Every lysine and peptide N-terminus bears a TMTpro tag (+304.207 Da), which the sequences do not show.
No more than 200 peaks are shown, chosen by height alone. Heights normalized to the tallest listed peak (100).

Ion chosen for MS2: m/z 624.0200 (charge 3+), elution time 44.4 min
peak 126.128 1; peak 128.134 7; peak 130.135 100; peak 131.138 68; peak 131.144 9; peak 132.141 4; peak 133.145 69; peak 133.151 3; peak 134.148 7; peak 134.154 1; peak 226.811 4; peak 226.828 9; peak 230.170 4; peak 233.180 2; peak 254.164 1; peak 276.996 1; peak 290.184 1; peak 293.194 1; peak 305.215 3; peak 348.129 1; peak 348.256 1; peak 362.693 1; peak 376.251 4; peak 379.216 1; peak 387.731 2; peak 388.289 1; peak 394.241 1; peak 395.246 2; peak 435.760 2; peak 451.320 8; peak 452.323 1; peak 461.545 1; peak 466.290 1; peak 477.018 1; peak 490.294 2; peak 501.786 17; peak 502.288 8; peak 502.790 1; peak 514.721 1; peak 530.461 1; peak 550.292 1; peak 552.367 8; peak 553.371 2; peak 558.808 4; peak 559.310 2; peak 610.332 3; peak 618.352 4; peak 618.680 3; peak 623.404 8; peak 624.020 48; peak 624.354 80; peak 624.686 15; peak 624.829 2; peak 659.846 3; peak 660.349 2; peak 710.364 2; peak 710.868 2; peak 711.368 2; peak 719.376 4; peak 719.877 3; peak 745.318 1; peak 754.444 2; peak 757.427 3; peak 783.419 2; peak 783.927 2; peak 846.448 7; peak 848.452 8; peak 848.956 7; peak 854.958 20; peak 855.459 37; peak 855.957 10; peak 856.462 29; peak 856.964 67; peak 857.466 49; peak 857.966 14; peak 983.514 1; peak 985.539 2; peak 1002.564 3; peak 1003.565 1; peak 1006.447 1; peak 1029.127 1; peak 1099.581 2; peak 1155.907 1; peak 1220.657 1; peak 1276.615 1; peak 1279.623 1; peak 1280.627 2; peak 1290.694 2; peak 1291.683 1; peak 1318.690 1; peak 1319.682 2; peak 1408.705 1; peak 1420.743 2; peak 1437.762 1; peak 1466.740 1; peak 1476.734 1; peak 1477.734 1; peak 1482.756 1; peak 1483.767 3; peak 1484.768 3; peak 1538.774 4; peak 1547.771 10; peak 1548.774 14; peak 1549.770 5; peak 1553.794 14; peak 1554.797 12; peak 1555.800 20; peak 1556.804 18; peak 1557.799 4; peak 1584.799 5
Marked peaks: 451.320 y1; 552.367 y2; 754.444 y4; 983.514 y6; 376.251 b1; 490.294 b2; 618.352 b3; 387.731 b4²⁺; 1002.564 b6; 501.786 b6²⁺; 558.808 b7²⁺; 1318.690 b9; 659.846 b9²⁺; 710.364 b10²⁺; 757.427 b4-NH3; 379.216 b4-NH3²⁺; 435.760 b5-NH3²⁺; 985.539 b6-NH3; 1099.581 b7-NH3; 550.292 b7-NH3²⁺; 348.256 a1; 1290.694 a9; 624.020 prec³⁺; 305.215 intact tag; 126.128 reporter; 128.134 reporter; 130.135 reporter; 131.138 reporter; 131.144 reporter; 132.141 reporter; 133.145 reporter; 133.151 reporter; 134.148 reporter; 134.154 reporter; 452.323 y1 M+1; 502.288 b6²⁺ M+1; 502.790 b6²⁺ M+2; 553.371 y2 M+1; 559.310 b7²⁺ M+1; 624.354 prec³⁺ M+1; 624.686 prec³⁺ M+2; 660.349 b9²⁺ M+1; 710.868 b10²⁺ M+1; 711.368 b10²⁺ M+2; 1003.565 b6 M+1; 1319.682 b9 M+1
Suggested sequence: ANQRLDNMATK 99%
Mods: only the fixed ones | Chemical formula: C66[13C]14H138N20[15N]4O24S | Precursor error: -0.3 ppm | Bond coverage: 9 of 10 | Order taken from the database: M8-A9

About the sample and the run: Enzyme: trypsin. Instrument: Orbitrap Fusion Lumos.